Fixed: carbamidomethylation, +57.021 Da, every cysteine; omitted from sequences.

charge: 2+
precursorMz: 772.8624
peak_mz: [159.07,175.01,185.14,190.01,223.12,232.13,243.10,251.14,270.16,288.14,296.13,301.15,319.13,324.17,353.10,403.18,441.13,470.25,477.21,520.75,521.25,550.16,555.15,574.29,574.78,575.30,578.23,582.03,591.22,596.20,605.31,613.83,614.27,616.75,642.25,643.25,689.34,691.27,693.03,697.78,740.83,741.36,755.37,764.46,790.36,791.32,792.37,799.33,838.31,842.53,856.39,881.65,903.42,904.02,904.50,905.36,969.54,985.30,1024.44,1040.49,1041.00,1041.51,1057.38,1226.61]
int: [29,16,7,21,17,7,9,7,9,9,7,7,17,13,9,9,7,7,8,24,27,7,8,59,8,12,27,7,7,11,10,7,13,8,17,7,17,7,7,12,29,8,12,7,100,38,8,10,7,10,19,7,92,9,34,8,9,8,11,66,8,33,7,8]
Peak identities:
* 175.01 = y1
* 288.14 = y2
* 574.29 = y5
* 689.34 = y6
* 790.36 = y7
* 903.42 = y8
* 1040.49 = y9
* 521.25 = y9^2
* 1226.61 = y10
* 613.83 = y10^2
* 190.01 = b1
* 319.13 = b2
* 642.25 = b4
* 755.37 = b5
* 856.39 = b6
* 270.16 = y2-H2O
* 301.15 = b2-H2O
* 838.31 = b6-H2O
* 1024.44 = b8-H2O
* 477.21 = a3
* 159.07 = imm(W)
* 643.25 = b4 iso1
* 791.32 = y7 iso1
Possible peptides:
  (ac)-M(ox)EWHITDAQSLR 99%
Mods: acetylation on the N-terminus and oxidation on M1; Theoretical neutral mass: 1543.7089 Da; Mass error: +0.9 ppm; Matched intensity: 57%; Backbone bonds with an ion: 9 of 11; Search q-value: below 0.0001; Protein's organism: Trichodesmium erythraeum; Residues whose order the peaks leave open: A8-S10

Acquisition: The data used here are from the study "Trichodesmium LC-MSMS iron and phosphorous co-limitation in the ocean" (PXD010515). Sample origin: Trichodesmium erythraeum IMS101. Trichodesmium erythraeum IMS101 was grown under replete, iron-limited, phosphorus-limited and Fe/P co-limited conditions. Cell lines had been selected under 380 or 750 ppm CO2 for about 7 years. The study compares label-free proteomes across nutrient and CO2 treatments with three biological replicates each. Experimental condition: strain: IMS101. The digest was prepared with trypsin. Tandem mass spectra were obtained on Orbitrap Fusion. Fragment tolerance: 0.5 m/z.